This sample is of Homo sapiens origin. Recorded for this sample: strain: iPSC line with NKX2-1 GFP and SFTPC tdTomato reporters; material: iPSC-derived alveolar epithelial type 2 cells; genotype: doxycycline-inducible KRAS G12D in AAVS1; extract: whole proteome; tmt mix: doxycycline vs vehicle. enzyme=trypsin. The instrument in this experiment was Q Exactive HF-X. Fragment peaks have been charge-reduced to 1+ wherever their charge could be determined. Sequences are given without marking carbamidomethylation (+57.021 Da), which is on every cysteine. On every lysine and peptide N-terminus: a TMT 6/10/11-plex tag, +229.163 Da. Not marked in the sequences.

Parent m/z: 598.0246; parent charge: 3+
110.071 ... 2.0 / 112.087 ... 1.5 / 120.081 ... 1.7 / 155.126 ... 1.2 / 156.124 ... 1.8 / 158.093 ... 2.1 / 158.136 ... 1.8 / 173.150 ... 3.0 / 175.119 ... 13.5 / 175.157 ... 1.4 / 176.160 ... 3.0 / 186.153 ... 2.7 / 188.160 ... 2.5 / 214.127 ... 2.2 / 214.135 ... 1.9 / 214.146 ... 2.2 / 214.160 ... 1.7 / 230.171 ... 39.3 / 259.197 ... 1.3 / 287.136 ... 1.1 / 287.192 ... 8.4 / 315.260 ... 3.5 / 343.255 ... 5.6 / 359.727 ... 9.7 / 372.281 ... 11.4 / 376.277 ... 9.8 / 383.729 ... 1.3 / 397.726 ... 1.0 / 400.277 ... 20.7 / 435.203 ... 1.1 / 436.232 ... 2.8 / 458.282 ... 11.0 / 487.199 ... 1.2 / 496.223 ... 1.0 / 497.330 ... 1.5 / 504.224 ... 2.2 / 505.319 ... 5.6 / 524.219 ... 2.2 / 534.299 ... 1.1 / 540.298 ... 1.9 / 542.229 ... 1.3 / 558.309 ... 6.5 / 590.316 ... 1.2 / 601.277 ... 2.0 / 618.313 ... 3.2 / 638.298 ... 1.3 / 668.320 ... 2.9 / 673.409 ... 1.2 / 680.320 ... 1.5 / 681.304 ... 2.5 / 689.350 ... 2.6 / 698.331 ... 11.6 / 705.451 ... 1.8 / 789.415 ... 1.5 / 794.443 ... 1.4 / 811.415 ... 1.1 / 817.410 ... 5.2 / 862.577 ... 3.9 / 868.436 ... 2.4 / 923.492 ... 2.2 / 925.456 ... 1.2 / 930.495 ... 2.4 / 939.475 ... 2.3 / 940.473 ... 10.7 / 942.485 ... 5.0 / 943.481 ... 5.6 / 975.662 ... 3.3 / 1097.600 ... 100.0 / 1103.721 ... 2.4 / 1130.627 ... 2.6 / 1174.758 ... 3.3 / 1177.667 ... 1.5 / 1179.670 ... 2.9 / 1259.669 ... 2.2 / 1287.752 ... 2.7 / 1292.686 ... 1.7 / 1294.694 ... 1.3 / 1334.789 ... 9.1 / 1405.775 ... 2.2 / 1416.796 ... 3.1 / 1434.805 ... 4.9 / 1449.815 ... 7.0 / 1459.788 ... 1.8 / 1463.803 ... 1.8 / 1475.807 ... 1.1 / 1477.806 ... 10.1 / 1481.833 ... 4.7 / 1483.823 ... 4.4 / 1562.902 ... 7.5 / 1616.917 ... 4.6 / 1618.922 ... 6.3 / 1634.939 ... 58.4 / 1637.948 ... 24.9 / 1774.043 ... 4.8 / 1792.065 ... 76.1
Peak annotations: 230.171 cleaved tag, 315.260 a_1, 343.255 b_1, 376.277 y_1, 458.282 b_2, 505.319 y_2, 590.316 a_3, 618.313 b_3, 689.350 b_4, 789.415 a_5, 817.410 b_5, 862.577 y_3, 930.495 b_6, 975.662 y_4, 1103.721 y_5, 1174.758 y_6, 1287.752 b_7, 1334.789 y_7, 1416.796 b_8, 1449.815 y_8, 1792.065 precursor
Potential peptides:
1. LDCAQLKEK (prob. 90%)
PTMs: only the fixed ones; Elemental formula: C70[13C]12H141N16[15N]3O22S; Error: -0.7 ppm; Intensity explained: 32%; Bond coverage: 8 of 8; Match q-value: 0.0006; From protein: 2',3'-cyclic-nucleotide 3'-phosphodiesterase (CNP, P09543); Protein's organism: Homo sapiens